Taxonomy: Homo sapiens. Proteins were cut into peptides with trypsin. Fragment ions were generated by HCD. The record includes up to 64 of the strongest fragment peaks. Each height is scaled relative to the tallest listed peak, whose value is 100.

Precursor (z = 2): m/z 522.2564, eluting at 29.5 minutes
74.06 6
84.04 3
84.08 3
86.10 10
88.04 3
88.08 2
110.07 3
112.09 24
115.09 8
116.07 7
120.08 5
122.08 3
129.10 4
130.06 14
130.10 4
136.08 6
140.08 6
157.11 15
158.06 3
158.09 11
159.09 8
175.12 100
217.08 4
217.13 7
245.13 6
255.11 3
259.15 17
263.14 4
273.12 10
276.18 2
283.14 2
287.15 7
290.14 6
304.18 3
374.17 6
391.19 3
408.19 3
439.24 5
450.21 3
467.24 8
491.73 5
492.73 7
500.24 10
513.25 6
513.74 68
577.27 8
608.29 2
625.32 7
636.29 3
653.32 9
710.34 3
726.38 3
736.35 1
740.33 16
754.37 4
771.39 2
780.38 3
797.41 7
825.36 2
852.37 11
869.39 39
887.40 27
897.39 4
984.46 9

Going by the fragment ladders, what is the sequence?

At charge 2+, a precursor m/z of 522.2564 gives a neutral mass of 1042.498 Da.

y series, reading in from the C-terminus, initial value water plus a proton (19.018):
y1 175.12: +156.10 = R
y2 290.14: +115.02 = D
y3 391.19: +101.05 = T
y4 577.27: +186.08 = W
y5 740.33: +163.06 = Y
y6 887.40: +147.07 = F
Beyond the last y ion, up to the whole peptide (MH+): 156.11 = R

We read the b series from the N-terminus, starting from a proton (1.007):
b2 304.18: +303.17 = a gap that could be F + R
b3 467.24: +163.06 = Y
b4 653.32: +186.08 = W
b5 754.37: +101.05 = T
b6 869.39: +115.02 = D
Taking water and the last b ion from MH+ leaves 156.10 = R

Assigned peptide RFYWTDR, theoretical mass 1042.498 Da.

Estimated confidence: 99%
Peak identities:
- Imm-T, 74.06
- Imm-D, 88.04
- Imm-R-NH3, 112.09
- Imm-F, 120.08
- Imm-Y, 136.08
- y1-H2O, 157.11
- y1-NH3, 158.09
- Imm-W, 159.09
- y1, 175.12
- internal TD, 217.08
- y2-NH3, 273.12
- a2, 276.18
- b2-NH3, 287.15
- y2, 290.14
- b2, 304.18
- y3-NH3, 374.17
- y3, 391.19
- a3, 439.24
- b3-NH3, 450.21
- b3, 467.24
- precursor-H2O++, 513.25
- precursor-NH3++, 513.74
- y4, 577.27
- b4-NH3, 636.29
- b4, 653.32
- b5-H2O, 736.35
- y5, 740.33
- b5, 754.37
- b6-NH3, 852.37
- b6, 869.39
- y6, 887.40